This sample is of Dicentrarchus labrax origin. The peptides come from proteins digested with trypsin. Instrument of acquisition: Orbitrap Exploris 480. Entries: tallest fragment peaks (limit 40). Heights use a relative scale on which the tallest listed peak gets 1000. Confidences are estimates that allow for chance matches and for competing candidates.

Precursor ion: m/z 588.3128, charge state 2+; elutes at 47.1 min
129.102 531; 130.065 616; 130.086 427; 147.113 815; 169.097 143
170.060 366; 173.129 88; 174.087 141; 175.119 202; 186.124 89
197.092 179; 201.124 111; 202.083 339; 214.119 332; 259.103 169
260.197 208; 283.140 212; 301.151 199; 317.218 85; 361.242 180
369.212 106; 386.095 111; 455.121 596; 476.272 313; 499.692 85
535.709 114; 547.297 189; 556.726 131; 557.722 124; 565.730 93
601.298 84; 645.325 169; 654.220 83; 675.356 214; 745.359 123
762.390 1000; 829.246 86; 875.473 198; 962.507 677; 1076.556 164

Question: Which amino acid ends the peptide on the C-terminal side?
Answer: R (arginine).

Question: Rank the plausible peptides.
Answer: VNSLSQWSVR
ID confidence: 99%

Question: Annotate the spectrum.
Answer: 175.119: y1 | 186.124: a2 | 197.092: b2-NH3 | 214.119: b2 | 283.140: b3-H2O | 301.151: b3 | 547.297: y4 | 675.356: y5 | 745.359: y6-NH3 | 762.390: y6 | 875.473: y7 | 962.507: y8 | 1076.556: y9